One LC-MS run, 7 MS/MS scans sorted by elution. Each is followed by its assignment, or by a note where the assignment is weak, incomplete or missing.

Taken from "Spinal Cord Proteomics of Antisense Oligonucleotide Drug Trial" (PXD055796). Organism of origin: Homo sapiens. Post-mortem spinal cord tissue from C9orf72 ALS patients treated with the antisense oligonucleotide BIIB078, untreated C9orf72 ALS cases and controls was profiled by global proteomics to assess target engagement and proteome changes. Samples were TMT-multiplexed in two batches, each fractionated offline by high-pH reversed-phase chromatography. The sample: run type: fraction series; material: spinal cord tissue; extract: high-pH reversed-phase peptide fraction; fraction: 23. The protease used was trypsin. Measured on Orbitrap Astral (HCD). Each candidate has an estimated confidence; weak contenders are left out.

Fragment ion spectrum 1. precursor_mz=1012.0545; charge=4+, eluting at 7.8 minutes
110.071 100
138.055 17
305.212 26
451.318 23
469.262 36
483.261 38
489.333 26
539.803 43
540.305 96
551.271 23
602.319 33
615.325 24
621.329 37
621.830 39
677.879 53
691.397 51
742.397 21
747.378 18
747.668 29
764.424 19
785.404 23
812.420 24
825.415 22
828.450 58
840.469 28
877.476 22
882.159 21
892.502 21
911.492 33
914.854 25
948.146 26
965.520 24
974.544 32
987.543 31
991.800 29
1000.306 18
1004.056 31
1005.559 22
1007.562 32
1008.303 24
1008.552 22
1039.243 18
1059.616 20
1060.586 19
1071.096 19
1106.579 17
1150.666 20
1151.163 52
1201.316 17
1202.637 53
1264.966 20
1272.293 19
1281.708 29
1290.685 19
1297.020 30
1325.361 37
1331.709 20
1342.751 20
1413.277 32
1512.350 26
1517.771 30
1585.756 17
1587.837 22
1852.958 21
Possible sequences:
#1 [TMTpro]-ALSDHHIYLEGTLLK[TMTpro]PNMVTPGHAC[Carbamidomethyl]TQK[TMTpro] at M+1 (0.90)
Matched peaks:
110.071 imm. H
305.212 tag ion
451.318 y1
483.261 b6^2
489.333 b2
539.803 b7^2
540.305 b7^2 13C
551.271 internal-HHIY
621.329 b8^2
621.830 b8^2 13C
677.879 b9^2
691.397 b4
742.397 b10^2
812.420 b12-H2O^2
828.450 b5
840.469 y4
911.492 y5
965.520 b6
1007.562 precursor-NH3^4
1060.586 b7-H2O
1150.666 b15^2
1151.163 b15^2 13C
1202.637 y8
1413.277 b20-NH3^2

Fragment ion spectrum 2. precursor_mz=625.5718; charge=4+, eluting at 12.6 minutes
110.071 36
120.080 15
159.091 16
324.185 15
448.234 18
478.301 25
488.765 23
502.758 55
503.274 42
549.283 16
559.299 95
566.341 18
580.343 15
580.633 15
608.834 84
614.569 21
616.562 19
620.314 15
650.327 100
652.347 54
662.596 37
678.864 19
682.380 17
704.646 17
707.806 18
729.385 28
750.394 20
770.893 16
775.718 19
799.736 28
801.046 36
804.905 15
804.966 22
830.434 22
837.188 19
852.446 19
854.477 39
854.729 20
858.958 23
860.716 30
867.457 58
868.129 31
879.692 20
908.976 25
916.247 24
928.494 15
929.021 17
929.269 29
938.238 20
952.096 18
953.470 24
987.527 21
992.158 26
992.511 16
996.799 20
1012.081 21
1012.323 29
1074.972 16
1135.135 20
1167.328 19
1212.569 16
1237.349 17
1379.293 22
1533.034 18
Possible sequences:
#1 [TMTpro]-YGDLNHLVSATMSGVTTC[Carbamidomethyl]LR (0.90)
Matched peaks:
110.071 imm. H
448.234 y3
502.758 b6^2
549.283 y4
559.299 b7^2
608.834 b8^2
650.327 y5
652.347 b9^2
678.864 b10-H2O^2
729.385 b11-H2O^2
867.457 b5

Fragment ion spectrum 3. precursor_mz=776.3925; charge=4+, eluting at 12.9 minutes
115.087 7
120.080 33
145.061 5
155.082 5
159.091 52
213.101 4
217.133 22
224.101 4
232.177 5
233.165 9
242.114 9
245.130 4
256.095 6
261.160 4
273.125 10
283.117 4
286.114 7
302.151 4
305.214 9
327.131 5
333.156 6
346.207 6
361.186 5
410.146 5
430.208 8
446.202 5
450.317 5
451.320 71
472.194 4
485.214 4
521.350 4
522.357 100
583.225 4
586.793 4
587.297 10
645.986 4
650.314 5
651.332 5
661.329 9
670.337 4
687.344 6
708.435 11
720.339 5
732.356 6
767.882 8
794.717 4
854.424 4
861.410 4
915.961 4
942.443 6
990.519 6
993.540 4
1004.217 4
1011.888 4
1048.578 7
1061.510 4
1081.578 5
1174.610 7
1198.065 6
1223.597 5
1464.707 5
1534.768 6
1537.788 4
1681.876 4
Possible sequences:
#1 SGPFGQIFRPDNFVFGQSGAGNNWAK[TMTpro] (0.90)
Matched peaks:
120.080 imm. F
145.061 b2
155.082 internal-GP
159.091 imm. W
217.133 internal-PF-CO
224.101 b3-H2O
233.165 internal-IF-CO
242.114 b3
245.130 internal-PF
261.160 internal-IF
286.114 internal-GNN
302.151 internal-GPF
305.214 tag ion
327.131 internal-PDN
333.156 internal-FGQ
346.207 y3-NH3^2
361.186 internal-NFV
430.208 internal-PFGQ
446.202 b5
451.320 y1
472.194 internal-GNNW
522.357 y2
650.314 b12-NH3^2
687.344 b7
708.435 y3
720.339 internal-PDNFVF
732.356 b13^2
990.519 b9
993.540 y6
1198.065 b23^2

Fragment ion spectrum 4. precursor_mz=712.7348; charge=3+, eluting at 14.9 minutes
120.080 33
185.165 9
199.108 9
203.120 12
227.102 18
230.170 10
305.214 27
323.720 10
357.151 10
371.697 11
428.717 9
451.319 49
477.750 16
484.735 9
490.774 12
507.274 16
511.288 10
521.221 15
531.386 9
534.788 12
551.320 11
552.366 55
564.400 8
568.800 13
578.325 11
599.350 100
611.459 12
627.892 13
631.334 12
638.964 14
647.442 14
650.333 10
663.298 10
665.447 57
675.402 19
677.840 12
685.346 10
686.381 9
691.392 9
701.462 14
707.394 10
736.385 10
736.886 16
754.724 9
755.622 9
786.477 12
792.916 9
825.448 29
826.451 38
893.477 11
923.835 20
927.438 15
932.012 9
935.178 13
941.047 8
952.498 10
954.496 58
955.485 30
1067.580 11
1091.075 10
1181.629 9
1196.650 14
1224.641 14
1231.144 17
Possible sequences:
#1 [TMTpro]-FFPEEISSMVLTK[TMTpro] (0.99)
Matched peaks:
120.080 imm. F
305.214 tag ion
451.319 y1
552.366 y2
599.350 b2
647.442 y3-H2O
665.447 y3
825.448 b4
954.496 b5
1067.580 b6

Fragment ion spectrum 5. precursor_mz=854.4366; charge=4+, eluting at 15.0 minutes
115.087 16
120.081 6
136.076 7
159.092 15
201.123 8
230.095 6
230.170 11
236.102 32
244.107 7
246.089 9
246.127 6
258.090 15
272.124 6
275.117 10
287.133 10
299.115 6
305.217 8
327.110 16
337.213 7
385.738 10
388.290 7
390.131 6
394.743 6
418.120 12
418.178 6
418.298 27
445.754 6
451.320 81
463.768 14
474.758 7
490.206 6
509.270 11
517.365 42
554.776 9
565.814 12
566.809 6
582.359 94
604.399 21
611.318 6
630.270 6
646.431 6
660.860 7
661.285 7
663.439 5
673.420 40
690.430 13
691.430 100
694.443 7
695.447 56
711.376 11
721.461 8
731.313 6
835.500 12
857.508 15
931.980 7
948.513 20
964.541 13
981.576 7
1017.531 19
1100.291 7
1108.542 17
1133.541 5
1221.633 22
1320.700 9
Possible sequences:
#1 [TMTpro]-LVSSPC[Carbamidomethyl]C[Carbamidomethyl]IVTSTYGWTAN[Deamidated]MERIMK[TMTpro] at M+1 (0.80)
#2 [TMTpro]-LVSSPC[Carbamidomethyl]C[Carbamidomethyl]IVTSTYGWTANMERIMK[TMTpro] at M+2 (0.05)
Matched peaks (first sequence):
136.076 imm. Y
159.092 imm. W
201.123 internal-VT
230.095 internal-PC[Carbamidomethyl]-CO
244.107 internal-GW
258.090 internal-PC[Carbamidomethyl]
272.124 internal-SSP
305.217 tag ion
418.120 internal-PC[Carbamidomethyl]C[Carbamidomethyl]
418.298 b1
451.320 y1
517.365 b2
582.359 y2
604.399 b3
630.270 internal-PC[Carbamidomethyl]C[Carbamidomethyl]IV
663.439 a4
673.420 b4-H2O
691.430 b4
695.447 y3
948.513 b6
1108.542 b7
1221.633 b8
1320.700 b9

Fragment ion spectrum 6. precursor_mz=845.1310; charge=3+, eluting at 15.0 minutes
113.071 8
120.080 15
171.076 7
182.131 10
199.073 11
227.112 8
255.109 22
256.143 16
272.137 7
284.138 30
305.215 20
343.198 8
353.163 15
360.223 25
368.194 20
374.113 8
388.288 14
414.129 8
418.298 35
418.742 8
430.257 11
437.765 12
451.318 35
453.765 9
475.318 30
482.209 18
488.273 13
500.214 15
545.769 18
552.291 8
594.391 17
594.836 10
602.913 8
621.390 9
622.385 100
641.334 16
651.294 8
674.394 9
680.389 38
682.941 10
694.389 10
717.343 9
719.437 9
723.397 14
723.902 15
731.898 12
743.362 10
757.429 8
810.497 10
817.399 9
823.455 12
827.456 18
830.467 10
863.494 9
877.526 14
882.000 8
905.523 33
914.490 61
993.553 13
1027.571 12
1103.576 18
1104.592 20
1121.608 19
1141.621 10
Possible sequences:
#1 [TMTpro]-IGFPWSEIRN[Deamidated]ISFNDK[TMTpro] at M+1 (0.80)
#2 [TMTpro]-IGFPWSEIRNISFNDK[TMTpro] at M+2 (0.10)
Matched peaks (first sequence):
120.080 imm. F
256.143 internal-PW-CO
272.137 internal-RN[Deamidated]
284.138 internal-PW
305.215 tag ion
418.298 b1
451.318 y1
475.318 b2
500.214 internal-PWSE
594.391 a3
622.385 b3
641.334 y8-NH3^2
680.389 y3
719.437 b4
827.456 y4
877.526 a5
905.523 b5
914.490 y5
1027.571 y6
1103.576 b7-H2O
1121.608 b7

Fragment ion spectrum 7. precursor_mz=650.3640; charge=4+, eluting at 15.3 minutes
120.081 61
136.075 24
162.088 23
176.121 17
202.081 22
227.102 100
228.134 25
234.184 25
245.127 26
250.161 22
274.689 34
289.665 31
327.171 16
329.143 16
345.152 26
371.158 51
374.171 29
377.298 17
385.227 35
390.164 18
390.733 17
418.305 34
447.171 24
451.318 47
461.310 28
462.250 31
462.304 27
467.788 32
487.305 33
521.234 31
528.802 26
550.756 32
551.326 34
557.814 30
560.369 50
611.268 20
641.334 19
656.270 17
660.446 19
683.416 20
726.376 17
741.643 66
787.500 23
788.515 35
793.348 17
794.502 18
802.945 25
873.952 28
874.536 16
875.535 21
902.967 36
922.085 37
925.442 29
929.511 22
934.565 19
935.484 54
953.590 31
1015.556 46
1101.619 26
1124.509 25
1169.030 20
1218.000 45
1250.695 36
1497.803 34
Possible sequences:
#1 [TMTpro]-VGVVQFSNDVFPEFYLK[TMTpro] at M+2 (0.75)
#2 something else (0.25)
Matched peaks:
120.081 imm. F
136.075 imm. Y
451.318 y1
461.310 b2
560.369 b3
787.500 b5
874.536 y4
875.535 y4 13C
934.565 b6